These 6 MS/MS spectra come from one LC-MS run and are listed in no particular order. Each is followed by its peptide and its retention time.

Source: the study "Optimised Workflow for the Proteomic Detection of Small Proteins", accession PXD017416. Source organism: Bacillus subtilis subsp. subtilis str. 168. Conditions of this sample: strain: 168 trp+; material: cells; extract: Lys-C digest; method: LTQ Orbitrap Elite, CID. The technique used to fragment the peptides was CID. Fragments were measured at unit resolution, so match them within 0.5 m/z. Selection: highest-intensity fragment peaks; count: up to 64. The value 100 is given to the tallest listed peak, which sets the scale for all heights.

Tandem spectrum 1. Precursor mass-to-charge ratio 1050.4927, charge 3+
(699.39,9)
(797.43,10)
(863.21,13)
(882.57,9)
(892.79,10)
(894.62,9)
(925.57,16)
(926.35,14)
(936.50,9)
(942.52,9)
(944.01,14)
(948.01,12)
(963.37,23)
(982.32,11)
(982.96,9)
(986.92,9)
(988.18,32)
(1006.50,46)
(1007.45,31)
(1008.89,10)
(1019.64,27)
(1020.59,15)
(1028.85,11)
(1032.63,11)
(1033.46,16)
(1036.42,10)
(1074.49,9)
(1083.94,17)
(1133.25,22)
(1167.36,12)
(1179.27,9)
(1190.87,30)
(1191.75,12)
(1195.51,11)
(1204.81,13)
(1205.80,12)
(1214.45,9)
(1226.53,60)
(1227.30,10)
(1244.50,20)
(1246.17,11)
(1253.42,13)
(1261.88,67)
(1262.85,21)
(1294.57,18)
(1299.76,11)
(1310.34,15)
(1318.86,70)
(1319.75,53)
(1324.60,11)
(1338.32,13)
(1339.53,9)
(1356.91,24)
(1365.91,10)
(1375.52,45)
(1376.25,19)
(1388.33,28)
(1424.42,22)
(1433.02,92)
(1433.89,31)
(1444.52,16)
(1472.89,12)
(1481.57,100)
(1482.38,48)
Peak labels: y9 at 1019.64, y16++ at 882.57, y17++ +M at 948.01, y21++ at 1133.25, y22++ +D at 1190.87, y23++ +A at 1226.53, y24++ +A at 1261.88, y25++ +N at 1318.86, y26++ +L at 1375.52, y27++ +D at 1433.02, y28++ +P at 1481.57, y28+++ at 988.18, b6 at 699.39, b25++ at 1338.32, b27++ +VI at 1444.52, b28+++ +E at 1006.50, y9 isotope at 1020.59
Top hit: [Carbamidomethyl]-MPDLNAADVEAAMRMVEGTARSMGIVIED
Confidence: 85%
Retention time: 156.0 min

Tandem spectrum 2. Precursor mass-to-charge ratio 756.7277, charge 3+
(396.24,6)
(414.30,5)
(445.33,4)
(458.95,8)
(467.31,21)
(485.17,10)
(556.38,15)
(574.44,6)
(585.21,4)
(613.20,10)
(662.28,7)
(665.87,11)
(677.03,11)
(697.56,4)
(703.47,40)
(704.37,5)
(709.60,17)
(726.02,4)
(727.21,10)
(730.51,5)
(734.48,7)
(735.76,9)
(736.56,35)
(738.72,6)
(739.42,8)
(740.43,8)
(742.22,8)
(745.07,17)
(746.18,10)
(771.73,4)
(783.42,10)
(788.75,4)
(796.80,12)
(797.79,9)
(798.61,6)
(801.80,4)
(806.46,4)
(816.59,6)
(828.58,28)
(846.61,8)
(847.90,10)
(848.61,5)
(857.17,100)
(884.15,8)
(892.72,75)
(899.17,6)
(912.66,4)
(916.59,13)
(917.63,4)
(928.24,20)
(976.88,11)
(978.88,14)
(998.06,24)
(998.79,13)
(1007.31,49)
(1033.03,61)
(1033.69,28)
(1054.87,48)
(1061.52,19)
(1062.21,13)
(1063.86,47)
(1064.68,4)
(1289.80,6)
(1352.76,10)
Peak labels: y4 at 445.33, y5 +E at 574.44, y6 +E at 703.47, y7 +L at 816.59, y11 at 1352.76, y11++ at 677.03, y13++ +FR at 828.58, y14++ +G at 857.17, y15++ +A at 892.72, y16++ +A at 928.24, y17++ +T at 978.88, y18++ +G at 1007.31, y19++ +I at 1063.86, y19+++ at 709.60, b4 at 414.30, b5 +A at 485.17, b6 +A at 556.38, b9 +GFR at 916.59, b9++ at 458.95, b12 +PFE at 1289.80, b13++ +Y at 727.21, b14++ +L at 783.42, b16++ +EE at 912.66, b17++ +Q at 976.88, b18++ +I at 1033.03, b19++ +G at 1061.52, y18-H2O++ at 998.06, b4-H2O at 396.24, b5-H2O at 467.31, b7 or y16-H2O+++ at 613.20, b15++ or y14-H2O++ at 847.90, y6 isotope at 704.37, b9 isotope at 917.63
Top hit: [Carbamyl]-VIGTAAGFRPFEYLEEQIGK
Confidence: 90%
Retention time: 147.7 min

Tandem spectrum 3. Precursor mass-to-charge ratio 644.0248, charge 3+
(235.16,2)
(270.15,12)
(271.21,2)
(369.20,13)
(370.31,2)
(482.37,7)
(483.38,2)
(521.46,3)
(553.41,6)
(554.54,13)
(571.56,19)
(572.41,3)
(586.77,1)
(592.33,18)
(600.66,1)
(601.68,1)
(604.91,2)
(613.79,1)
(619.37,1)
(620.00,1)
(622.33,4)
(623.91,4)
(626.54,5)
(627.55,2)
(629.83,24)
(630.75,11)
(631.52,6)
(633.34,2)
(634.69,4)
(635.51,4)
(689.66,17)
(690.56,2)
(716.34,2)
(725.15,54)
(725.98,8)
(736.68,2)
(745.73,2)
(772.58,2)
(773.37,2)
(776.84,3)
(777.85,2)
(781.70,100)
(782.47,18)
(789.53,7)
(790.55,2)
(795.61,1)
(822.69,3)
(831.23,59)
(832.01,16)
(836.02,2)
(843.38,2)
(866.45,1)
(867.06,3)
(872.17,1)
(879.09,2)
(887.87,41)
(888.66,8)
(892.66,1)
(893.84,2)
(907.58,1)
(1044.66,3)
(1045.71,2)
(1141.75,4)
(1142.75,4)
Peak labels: y9 at 1044.66, y10++ +P at 571.56, y12++ +VH at 689.66, y13++ +A at 725.15, y14++ +L at 781.70, y15++ +V at 831.23, y15+++ at 554.54, y16++ +L at 887.87, y16+++ at 592.33, b2 +[Carbamyl]-IL at 270.15, b3 +V at 369.20, b4 +L at 482.37, b5 +A at 553.41, b7 +VH at 789.53, b11-H2O++ at 633.34, b3 isotope at 370.31, b4 isotope at 483.38, b7 isotope at 790.55, y9 isotope at 1045.71
Top hit: [Carbamyl]-ILVLAVHPHMETSVVNK
Confidence: 85%
Retention time: 106.8 min

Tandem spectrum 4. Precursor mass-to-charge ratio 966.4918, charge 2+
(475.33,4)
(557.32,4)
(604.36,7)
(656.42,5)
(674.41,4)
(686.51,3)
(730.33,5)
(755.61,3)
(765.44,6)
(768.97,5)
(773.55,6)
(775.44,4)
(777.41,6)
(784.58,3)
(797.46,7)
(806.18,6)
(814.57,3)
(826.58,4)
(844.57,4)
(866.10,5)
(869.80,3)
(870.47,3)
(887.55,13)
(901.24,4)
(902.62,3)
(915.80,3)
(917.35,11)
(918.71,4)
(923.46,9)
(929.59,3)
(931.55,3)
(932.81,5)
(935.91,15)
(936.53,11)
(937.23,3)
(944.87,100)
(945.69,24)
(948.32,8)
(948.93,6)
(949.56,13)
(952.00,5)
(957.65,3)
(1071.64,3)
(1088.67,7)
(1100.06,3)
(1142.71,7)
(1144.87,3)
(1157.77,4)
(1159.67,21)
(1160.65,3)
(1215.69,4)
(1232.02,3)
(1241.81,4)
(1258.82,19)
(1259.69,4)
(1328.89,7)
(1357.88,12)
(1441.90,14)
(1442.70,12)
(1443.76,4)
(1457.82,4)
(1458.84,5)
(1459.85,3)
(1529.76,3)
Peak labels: y4 at 475.33, y5 +E at 604.36, y6 +K[Carbamyl] at 775.44, y9 +QNA at 1088.67, y10 +A at 1159.67, y11 +V at 1258.82, y12 +V at 1357.88, y15++ +GPV at 806.18, y16++ +Y at 887.55, y17++ +A at 923.46, b7 at 674.41, b8 +V at 773.55, b9 +A at 844.57, b12 +QNA at 1157.77, b13 +K[Carbamyl] at 1328.89, b14 +E at 1457.82, y9-NH3 at 1071.64, y10-NH3 at 1142.71, y11-NH3 at 1241.81, b6-H2O at 557.32, b7-H2O at 656.42, b8-H2O at 755.61, b9-H2O at 826.58, parent-H2O++ at 957.65, y10 isotope at 1160.65, y11 isotope at 1259.69
Top hit: SAYGPVVVAQNAK[Carbamyl]EAEQK
Confidence: 90%
Retention time: 67.0 min

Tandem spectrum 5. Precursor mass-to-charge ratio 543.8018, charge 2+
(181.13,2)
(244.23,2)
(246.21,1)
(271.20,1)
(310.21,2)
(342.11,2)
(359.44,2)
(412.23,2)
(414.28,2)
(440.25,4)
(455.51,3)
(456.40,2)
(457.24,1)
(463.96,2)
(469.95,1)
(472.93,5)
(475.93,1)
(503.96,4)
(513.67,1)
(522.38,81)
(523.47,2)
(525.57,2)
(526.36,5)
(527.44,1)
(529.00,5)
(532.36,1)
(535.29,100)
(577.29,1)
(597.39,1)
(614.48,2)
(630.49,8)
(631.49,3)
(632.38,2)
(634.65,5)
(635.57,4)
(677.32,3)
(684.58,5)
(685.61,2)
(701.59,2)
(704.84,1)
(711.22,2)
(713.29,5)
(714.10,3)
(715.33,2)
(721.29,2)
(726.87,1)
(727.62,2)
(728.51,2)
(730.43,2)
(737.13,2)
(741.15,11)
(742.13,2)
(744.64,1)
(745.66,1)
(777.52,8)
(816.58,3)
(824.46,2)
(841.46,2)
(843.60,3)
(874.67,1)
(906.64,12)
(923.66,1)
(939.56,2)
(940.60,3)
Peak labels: y3 +LVK at 359.44, y6 +SAL at 630.49, y7 +F at 777.52, y8 +E at 906.64, b6 at 728.51, b8 +LV at 940.60, y4-NH3 at 455.51, parent-H2O++ at 535.29, y6 isotope at 631.49
Top hit: [Carbamyl]-HEFSALLVK
Confidence: 90%
Retention time: 82.5 min

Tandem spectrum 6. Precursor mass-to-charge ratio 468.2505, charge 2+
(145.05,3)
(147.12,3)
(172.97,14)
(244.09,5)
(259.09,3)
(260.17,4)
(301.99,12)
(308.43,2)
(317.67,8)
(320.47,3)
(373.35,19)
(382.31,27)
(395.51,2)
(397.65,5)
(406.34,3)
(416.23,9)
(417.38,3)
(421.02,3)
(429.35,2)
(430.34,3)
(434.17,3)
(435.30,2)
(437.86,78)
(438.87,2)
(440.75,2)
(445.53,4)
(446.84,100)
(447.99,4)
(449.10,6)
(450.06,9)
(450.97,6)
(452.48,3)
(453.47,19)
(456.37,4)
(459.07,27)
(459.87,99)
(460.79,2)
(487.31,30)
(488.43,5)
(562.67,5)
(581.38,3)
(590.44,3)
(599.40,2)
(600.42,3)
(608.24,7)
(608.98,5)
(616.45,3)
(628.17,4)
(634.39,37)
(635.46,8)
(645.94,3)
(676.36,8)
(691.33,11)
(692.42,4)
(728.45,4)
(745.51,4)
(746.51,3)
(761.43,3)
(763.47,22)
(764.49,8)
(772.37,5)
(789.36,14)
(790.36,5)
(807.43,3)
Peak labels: y1 +K at 147.12, y2 +I at 260.17, y3 +R at 416.23, y4 +A at 487.31, y5 +F at 634.39, y5++ at 317.67, y6 +E at 763.47, y6++ at 382.31, b1 +[Carbamyl]-E at 172.97, b2 +E at 301.99, b3 +F at 449.10, b5 +AR at 676.36, b6 +I at 789.36, y6-H2O at 745.51, y6-H2O++ at 373.35, b6-NH3 at 772.37, a1 at 145.05, parent-H2O++ at 459.07, y3 isotope at 417.38, y4 isotope at 488.43, y5 isotope at 635.46, y6-H2O isotope at 746.51, y6 isotope at 764.49, b6 isotope at 790.36
Top hit: [Carbamyl]-EEFARIK
Confidence: 90%
Retention time: 46.7 min